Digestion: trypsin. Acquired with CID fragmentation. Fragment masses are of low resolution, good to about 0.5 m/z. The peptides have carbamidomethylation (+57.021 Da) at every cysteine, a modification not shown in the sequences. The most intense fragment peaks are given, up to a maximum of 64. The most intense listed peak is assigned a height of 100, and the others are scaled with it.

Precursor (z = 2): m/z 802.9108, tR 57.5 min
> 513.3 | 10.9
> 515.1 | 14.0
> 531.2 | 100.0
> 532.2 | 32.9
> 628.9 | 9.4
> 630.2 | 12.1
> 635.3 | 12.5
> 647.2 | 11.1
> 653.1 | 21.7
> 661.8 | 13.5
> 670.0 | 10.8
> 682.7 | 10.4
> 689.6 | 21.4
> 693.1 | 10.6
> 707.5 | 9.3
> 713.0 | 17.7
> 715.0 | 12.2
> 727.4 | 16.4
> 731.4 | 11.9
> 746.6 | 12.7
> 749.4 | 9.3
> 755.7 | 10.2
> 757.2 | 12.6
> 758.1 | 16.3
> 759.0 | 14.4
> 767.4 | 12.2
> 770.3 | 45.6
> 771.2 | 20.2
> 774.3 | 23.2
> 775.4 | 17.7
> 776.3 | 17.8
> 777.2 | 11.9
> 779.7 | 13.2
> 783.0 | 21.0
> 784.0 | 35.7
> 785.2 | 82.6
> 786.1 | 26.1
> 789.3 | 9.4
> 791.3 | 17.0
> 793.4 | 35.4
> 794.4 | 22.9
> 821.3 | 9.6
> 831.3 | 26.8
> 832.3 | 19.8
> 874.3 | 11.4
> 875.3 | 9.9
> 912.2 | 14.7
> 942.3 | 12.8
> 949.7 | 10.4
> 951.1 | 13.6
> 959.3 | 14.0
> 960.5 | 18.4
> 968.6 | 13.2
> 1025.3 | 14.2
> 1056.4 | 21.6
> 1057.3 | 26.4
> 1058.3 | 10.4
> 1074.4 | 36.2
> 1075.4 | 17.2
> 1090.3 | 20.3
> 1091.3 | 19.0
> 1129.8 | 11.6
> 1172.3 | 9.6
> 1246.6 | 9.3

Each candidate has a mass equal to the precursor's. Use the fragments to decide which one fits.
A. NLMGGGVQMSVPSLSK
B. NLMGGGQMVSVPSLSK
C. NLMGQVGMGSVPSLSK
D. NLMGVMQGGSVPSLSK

D, i.e. NLMGVMQGGSVPSLSK.

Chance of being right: 0.99
Assignments:
y5	531.2
b11	1074.4
parent-H2O++	793.4
y5 M+1	532.2
y9 or b8	831.3
b7 or y8	774.3
b11-H2O	1056.4
y11	1090.3
b11 M+1	1075.4
b5	515.1
y10	959.3
b7-NH3	757.2
y6	630.2
y13	1246.6